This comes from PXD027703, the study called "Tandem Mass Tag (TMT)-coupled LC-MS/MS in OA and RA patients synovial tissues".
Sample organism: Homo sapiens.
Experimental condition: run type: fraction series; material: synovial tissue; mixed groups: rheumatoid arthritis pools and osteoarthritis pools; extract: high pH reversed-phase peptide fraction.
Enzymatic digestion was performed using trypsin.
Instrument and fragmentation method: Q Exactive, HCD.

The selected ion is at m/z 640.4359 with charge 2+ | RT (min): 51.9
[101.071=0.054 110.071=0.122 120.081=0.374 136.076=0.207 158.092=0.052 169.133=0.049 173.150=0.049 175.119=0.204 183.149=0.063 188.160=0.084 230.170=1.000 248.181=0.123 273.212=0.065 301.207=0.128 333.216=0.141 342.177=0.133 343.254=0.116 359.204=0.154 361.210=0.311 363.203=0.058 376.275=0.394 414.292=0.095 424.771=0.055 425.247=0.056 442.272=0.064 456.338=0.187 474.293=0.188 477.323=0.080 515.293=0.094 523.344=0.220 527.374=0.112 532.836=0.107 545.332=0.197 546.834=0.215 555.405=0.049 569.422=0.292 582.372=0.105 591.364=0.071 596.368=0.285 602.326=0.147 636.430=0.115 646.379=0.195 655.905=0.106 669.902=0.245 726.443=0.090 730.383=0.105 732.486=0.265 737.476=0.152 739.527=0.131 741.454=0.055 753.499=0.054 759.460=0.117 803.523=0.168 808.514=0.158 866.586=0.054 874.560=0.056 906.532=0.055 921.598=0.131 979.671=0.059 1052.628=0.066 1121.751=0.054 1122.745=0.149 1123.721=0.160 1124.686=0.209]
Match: (+229.16)-ALLLVVPLGR
Estimated probability: 85%
PTMs: a TMT 6/10/11-plex tag on the N-terminus; Precursor mass error: -1.4 ppm; Intensity explained: 22%; Cleavages seen: 6 of 9; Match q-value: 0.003; Protein match: GTPase IMAP family member 4 (GIMAP4, Q9NUV9); Location: 116-125; Organism: Homo sapiens; Measured neutral mass: 1278.857 Da; Peptide ends: one end was not made by the enzyme; Stretches of unproven order: L4-V5, P7-G9
Assigned peaks: cleaved tag at 230.170, y1 at 175.119, b5 at 739.527, b1 at 301.207, b3 at 527.374, b2 at 414.292, a1 at 273.212, y4 at 442.272, y9 at 979.671, y4-NH3 at 425.247, y7 at 753.499, y8 at 866.586, y1-NH3 at 158.092